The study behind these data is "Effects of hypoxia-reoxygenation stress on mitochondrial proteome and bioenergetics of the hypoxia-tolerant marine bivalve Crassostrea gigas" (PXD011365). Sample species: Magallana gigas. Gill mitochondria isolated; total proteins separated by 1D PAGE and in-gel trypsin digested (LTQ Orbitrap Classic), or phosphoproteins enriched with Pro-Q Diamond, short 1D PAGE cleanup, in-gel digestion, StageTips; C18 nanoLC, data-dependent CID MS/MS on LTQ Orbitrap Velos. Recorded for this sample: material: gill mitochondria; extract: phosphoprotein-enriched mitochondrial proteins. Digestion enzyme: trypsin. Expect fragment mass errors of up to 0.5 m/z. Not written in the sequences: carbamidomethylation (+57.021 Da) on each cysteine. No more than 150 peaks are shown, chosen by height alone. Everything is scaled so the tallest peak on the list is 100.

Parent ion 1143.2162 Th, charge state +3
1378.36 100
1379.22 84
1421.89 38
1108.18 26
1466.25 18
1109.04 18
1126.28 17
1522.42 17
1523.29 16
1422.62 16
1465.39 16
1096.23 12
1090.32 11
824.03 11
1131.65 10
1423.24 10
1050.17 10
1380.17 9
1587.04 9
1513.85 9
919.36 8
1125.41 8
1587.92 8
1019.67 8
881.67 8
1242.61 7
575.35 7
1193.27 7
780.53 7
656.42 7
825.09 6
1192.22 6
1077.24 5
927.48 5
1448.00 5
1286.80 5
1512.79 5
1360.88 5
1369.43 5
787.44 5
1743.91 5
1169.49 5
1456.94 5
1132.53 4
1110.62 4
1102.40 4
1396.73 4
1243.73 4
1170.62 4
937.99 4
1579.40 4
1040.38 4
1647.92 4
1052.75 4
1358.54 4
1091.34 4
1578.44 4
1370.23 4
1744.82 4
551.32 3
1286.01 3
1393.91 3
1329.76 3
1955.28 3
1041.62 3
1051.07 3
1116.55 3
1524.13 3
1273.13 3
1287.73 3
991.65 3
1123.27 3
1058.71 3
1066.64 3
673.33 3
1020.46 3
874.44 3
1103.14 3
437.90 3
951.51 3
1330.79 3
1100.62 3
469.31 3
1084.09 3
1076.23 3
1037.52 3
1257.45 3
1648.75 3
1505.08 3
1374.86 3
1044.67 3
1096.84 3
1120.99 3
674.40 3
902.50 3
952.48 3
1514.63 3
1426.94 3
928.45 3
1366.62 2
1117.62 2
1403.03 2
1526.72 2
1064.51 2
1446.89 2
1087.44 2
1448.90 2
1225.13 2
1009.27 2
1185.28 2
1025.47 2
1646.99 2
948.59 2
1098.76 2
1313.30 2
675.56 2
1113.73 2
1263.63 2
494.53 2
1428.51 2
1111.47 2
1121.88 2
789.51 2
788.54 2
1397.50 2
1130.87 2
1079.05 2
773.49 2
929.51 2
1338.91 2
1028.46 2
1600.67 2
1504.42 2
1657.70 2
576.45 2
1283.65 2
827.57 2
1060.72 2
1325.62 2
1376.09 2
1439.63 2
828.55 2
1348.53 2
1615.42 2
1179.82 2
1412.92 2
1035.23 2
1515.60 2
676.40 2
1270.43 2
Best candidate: AALENSSPSSTTEDYLDSPLSFQLSPDFRPR
Reliability: 99%
Mods: none
Precursor mass error: +1.5 ppm
Bonds covered: 15 of 30
Protein match: Forkhead box protein O (CGI_10007980, K1QQA0)
Species: Magallana gigas
Measured neutral mass: 3426.627 Da
Order not shown by the fragments: T12-D14, L16-D17, S18-L24, P26-D27, F28-R31
Interpreted peaks: 575.35 = y4; 576.45 = y4 13C; 787.44 = y6; 788.54 = y6 13C; 824.03 = y14^2; 874.44 = y7; 919.36 = y24^3; 937.99 = y16^2; 1019.67 = y17^2; 1096.23 = y29^3; 1192.22 = y20^2; 1242.61 = y21^2; 1329.76 = y23^2; 1378.36 = y24^2; 1421.89 = y25^2; 1465.39 = y26^2; 1522.42 = y27^2; 1587.04 = y28^2; 1646.99 = y14